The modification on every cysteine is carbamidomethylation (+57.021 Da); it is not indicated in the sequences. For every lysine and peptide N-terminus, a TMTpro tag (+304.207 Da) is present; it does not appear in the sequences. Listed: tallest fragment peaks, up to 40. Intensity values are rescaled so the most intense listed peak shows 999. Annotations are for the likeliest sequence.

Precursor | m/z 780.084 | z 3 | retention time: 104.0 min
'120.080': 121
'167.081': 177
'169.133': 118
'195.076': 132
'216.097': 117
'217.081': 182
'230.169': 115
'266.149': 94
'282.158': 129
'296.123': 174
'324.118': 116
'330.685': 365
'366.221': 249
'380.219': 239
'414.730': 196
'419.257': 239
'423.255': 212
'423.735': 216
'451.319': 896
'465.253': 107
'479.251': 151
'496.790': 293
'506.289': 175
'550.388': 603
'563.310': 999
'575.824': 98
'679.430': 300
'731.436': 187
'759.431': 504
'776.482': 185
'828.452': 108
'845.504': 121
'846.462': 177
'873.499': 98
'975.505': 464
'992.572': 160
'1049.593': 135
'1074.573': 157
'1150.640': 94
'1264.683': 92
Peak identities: y(1) +K = 451.32, y(2) +V = 550.39, y(3) +E = 679.43, y(4) +P = 776.48, y(5) +S(-18.01) = 845.50, y(5)++ = 423.26, y(6) +F = 992.57, y(6)++ = 496.79, y(7) +G = 1049.59, y(8) +T = 1150.64, y(8)++ = 575.82, y(9) +N = 1264.68, b(1) +N = 419.26, b(2) +S = 506.29, b(3) +G = 563.31, b(5) +PV = 759.43, b(6) +S = 846.46, b(7) +E = 975.51, b(8) +V = 1074.57, b(6)-H2O = 828.45, a(5) = 731.44, int(S(-18.01)P) = 167.08, int(NT) = 216.10, int(SE) = 217.08, int(S(-18.01)PE) = 296.12, imm. F = 120.08
Proposed peptide: NSGPVSEVNTGFS(-18.01)PEVK
Confidence: 0.90
Mods: dehydration on S13
Calculated monoisotopic mass: 2337.2462 Da
Matched intensity: 75%
Cleavages seen: 15 of 16
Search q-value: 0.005
Order taken from the database: P4-V5

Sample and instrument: Conditions of this sample: fraction: 6. The protein sample was treated with trypsin for digestion. Ions fragmented via HCD.